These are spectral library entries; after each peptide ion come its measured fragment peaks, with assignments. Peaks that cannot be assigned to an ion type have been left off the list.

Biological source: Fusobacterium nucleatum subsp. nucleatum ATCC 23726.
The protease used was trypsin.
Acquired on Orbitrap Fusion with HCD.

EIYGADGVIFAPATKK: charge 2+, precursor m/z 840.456
(147.113 9%) "y1"
(169.097 6%) "int(AP)"
(215.139 78%) "a2"
(221.092 20%) "int(YG)"
(225.124 7%) "b2-H2O"
(230.150 16%) "int(TK)"
(243.134 28%) "b2"
(244.093 7%) "int(GAD)"
(249.160 5%) "int(IY-CO)"
(261.159 6%) "int(IF)"
(270.145 15%) "int(PAT)"
(272.124 8%) "int(DGV)"
(275.208 11%) "y2"
(277.155 5%) "int(IY)"
(292.130 11%) "int(YGA)"
(301.115 6%) "int(GADG)"
(341.182 6%) "int(APAT)"
(376.256 12%) "y3"
(388.187 16%) "b3-H2O"
(398.240 23%) "int(PATK)"
(407.157 20%) "int(YGAD)"
(445.209 16%) "b4-H2O"
(526.336 9%) "y5-H2O"
(544.346 100%) "y5"
(615.383 38%) "y6"
(762.452 41%) "y7"
(875.536 46%) "y8"
(974.603 6%) "y9"
(1031.626 28%) "y10"
(1146.652 28%) "y11"
(1217.690 8%) "y12"
(1274.712 22%) "y13"
(1437.775 13%) "y14"
Estimated confidence: 0.99

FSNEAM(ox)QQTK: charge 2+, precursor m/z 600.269
(120.081 100%) "immonium F"
(129.102 22%) "y1-H2O"
(130.086 14%) "y1-NH3"
(147.113 16%) "y1"
(207.113 35%) "a2"
(235.109 14%) "b2"
(248.162 15%) "y2"
(487.253 10%) "y4-NH3"
(504.282 12%) "y4"
(651.312 19%) "y5"
(658.352 20%) "y6-CH4SO"
(722.346 22%) "y6"
(988.473 14%) "y9-CH4SO"
Estimated confidence: 0.90

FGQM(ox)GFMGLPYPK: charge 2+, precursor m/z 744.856
(129.102 18%) "y1-H2O"
(130.086 8%) "y1-NH3"
(136.076 17%) "immonium Y"
(147.113 21%) "y1"
(205.098 9%) "b2"
(226.155 18%) "y2-H2O"
(244.166 100%) "y2"
(333.157 17%) "b3"
(352.134 6%) "int(M(ox)GF)"
(407.230 10%) "y3"
(504.283 50%) "y4"
(617.368 6%) "y5"
(674.390 15%) "y6"
(805.430 18%) "y7"
(1009.521 18%) "y9"
(1092.557 9%) "y10-CH4SO"
Estimated confidence: 0.99

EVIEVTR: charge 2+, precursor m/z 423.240
(102.055 23%) "a1"
(112.087 5%) "immonium R-NH3"
(158.093 15%) "y1-NH3"
(175.119 55%) "y1"
(185.165 16%) "int(VI-CO)"
(201.124 100%) "a2"
(211.108 14%) "b2-H2O"
(213.160 6%) "int(VI)"
(215.140 17%) "int(IE-CO)"
(229.119 16%) "b2"
(243.135 28%) "int(IE)"
(259.141 33%) "y2-NH3"
(276.168 24%) "y2"
(358.210 7%) "y3-NH3"
(375.236 61%) "y3"
(486.268 21%) "y4-H2O"
(504.279 94%) "y4"
(617.363 65%) "y5"
Estimated confidence: 0.98

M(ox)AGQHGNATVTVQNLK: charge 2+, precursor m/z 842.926
(147.113 80%) "y1"
(191.085 21%) "a2"
(219.080 52%) "b2"
(243.109 62%) "int(GNA)"
(260.198 100%) "y2"
(356.194 38%) "int(QNL)"
(357.214 31%) "y3-NH3"
(374.241 74%) "y3"
(404.162 23%) "b4"
(477.222 27%) "b5-CH4SO"
(484.289 31%) "y4-H2O"
(485.274 51%) "y4-NH3"
(502.300 47%) "y4"
(513.226 28%) "a5"
(533.742 69%) "b11-H2O(2+)"
(541.221 32%) "b5"
(601.369 32%) "y5"
(641.352 39%) "y12(2+)"
(648.288 21%) "b7-CH4SO"
(702.417 54%) "y6"
(719.325 27%) "b8-CH4SO"
(783.323 31%) "b8"
(810.929 43%) "p-CH4SO(2+)"
(866.361 25%) "b9-H2O"
(884.376 28%) "b9"
(902.534 24%) "y8"
(919.441 32%) "b10-CH4SO"
(965.430 21%) "b10-H2O"
(973.570 25%) "y9"
(983.439 39%) "b10"
(1066.478 39%) "b11-H2O"
(1084.493 27%) "b11"
(1119.557 24%) "b12-CH4SO"
(1144.635 61%) "y11"
(1281.696 31%) "y12"
Estimated confidence: 0.99